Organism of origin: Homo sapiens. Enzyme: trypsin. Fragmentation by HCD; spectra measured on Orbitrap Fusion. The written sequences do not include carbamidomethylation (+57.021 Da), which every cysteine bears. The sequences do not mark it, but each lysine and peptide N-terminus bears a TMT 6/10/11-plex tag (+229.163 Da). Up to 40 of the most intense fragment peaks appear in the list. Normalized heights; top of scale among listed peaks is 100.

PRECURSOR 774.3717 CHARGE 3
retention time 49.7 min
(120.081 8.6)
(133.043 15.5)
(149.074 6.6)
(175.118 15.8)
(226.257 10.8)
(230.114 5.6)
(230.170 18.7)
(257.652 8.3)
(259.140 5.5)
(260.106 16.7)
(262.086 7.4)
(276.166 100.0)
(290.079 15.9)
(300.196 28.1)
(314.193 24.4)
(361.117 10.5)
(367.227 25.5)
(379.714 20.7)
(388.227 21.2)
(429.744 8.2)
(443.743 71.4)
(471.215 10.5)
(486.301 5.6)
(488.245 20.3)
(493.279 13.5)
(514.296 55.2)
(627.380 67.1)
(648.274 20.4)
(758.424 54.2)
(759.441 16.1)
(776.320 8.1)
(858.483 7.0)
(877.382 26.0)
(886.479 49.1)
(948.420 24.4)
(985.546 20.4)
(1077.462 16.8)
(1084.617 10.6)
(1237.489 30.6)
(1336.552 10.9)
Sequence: HFIMQVVCEATQCPDTR
Chance of being right: 99%
Mods: only the fixed ones
Formula: C95[13C]4H158N27[15N]O30S3
Calculated mass: 2320.0965 Da
Precursor mass error: -1.4 ppm
Matched intensity: 89%
Backbone bonds with an ion: 14 of 16
Taxon: Homo sapiens
Precursor neutral mass: 2320.093 Da
Residues whose order the peaks leave open: T11-Q12, P14-D15
Fragment assignments: F immonium = 120.081, C(cam) immonium = 133.043, y1 = 175.118, int TQ = 230.114, whole tag = 230.170, b2(2+) = 257.652, y2-NH3 = 259.140, int MQ = 260.106, int CE-CO = 262.086, y2 = 276.166, int CE = 290.079, b3(2+) = 314.193, int CEA = 361.117, b1 = 367.227, b4(2+) = 379.714, b5(2+) = 443.743, y4-NH3 = 471.215, a2 = 486.301, y4 = 488.245, b6(2+) = 493.279, b2 = 514.296, b3 = 627.380, y5 = 648.274, b4 = 758.424, a5 = 858.483, y7 = 877.382, b5 = 886.479, y8 = 948.420, b6 = 985.546, y9 = 1077.462, b7 = 1084.617, y10 = 1237.489, y11 = 1336.552